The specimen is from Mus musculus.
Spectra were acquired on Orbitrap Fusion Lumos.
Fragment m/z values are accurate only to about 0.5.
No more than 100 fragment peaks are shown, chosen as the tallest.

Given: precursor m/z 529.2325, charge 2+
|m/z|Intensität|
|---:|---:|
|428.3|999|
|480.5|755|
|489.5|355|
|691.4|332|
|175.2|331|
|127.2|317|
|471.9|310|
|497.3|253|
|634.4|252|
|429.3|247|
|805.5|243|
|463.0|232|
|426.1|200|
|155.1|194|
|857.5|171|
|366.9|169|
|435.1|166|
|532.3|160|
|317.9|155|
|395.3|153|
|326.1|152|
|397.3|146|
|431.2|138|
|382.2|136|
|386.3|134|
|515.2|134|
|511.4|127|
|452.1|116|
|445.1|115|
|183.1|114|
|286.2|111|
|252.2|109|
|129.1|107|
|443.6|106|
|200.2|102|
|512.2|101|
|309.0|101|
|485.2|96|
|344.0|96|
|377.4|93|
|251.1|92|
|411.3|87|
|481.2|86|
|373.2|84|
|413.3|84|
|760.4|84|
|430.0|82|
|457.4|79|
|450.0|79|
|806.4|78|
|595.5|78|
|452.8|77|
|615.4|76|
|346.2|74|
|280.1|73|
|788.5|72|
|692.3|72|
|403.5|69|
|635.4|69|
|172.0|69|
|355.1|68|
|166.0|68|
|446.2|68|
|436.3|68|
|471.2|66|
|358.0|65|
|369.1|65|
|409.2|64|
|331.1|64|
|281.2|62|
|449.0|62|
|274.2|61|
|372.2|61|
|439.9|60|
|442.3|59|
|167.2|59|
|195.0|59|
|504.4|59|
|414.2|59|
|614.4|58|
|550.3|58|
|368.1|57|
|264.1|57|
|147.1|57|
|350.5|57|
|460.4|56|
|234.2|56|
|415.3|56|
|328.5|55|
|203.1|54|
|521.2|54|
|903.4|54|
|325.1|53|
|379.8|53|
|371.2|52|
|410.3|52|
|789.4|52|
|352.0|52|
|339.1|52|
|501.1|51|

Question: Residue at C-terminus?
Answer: R = arginine.

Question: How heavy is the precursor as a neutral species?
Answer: That works out to 1056.450 Da: (m/z − 1.00728) × 2.

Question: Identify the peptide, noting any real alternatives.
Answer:
  GPNGHS(+79.97)PGVR, confident, 99%

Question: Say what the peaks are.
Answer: a2 = 127.2, b2 = 155.1, y1 = 175.2, b3-H2O = 251.1, b3-NH3 = 252.2, y2 = 274.2, y6-H3PO4++ = 317.9, b4 = 326.1, y6++ = 366.9, y7++ = 395.3, y4-NH3 = 411.3, y4 = 428.3, y4 13C = 429.3, prec-H3PO4++ = 480.5, y5-H3PO4 = 497.3, b6-H3PO4 = 532.3, y6-H3PO4 = 634.4, y6-H3PO4 13C = 635.4, y7-H3PO4 = 691.4, y7-H3PO4 13C = 692.3, y8-H3PO4 = 805.5, y8-H3PO4 13C = 806.4, y8 = 903.4

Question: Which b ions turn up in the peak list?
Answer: b2 and b4.

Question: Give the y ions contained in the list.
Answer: y1, y2, y4, y6, y7 and y8.

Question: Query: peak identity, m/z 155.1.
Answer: What appears at m/z 155.1 is b2, namely the first 2 residues (GP), charge 1+.